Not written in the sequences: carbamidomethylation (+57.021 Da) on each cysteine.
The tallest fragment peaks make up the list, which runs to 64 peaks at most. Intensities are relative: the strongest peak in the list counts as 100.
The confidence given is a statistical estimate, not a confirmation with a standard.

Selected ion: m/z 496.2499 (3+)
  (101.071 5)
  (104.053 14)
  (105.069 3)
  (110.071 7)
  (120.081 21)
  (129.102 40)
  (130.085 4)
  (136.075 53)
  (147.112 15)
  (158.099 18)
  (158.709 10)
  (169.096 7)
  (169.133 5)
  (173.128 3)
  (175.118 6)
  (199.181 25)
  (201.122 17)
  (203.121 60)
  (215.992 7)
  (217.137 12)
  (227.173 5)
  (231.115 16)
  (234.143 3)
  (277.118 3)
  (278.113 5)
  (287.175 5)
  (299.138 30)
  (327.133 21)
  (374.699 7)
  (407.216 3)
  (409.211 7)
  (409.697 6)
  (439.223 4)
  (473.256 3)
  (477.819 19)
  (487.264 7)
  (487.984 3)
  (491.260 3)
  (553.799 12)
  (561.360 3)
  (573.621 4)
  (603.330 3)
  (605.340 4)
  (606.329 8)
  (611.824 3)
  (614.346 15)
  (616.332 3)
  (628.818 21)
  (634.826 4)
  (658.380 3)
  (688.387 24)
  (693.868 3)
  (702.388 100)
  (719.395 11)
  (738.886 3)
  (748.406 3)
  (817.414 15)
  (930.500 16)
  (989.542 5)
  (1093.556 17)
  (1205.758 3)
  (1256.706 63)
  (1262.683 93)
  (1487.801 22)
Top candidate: MVYYLDPSSQKR, high, 99%
Modified residues: none
Error: -0.5 ppm
Intensity explained: 35%
Bond coverage: 7 of 11
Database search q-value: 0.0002
Source protein: N-alpha-acetyltransferase 15, NatA auxiliary subunit (NAA15, Q9BXJ9)
Position in protein: 771-782
Protein's organism: Homo sapiens
Neutral mass: 1485.728 Da
Residues whose order the peaks leave open: M1-V2, S8-K11
Fragment assignments: 175.12 [y1+], 605.34 [y5+], 702.39 [y6+], 817.41 [y7+], 409.21 [y7++], 930.50 [y8+], 1093.56 [y9+], 628.82 [y10++], 231.12 [b2+], 203.12 [a2+], 101.07 [imm. Q], 104.05 [imm. M], 136.08 [imm. Y]

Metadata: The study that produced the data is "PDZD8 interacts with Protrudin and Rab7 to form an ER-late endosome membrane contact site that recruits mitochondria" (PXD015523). Sample source (organism): Homo sapiens. Sample details: strain: HCT116; material: cells; treatment: DSP crosslinking; extract: immunoprecipitation, on-bead tryptic digest. The protease here was trypsin. Acquisition instrument: Q Exactive Plus. Processing: isotope clusters collapsed and converted to charge 1; other peaks left as measured.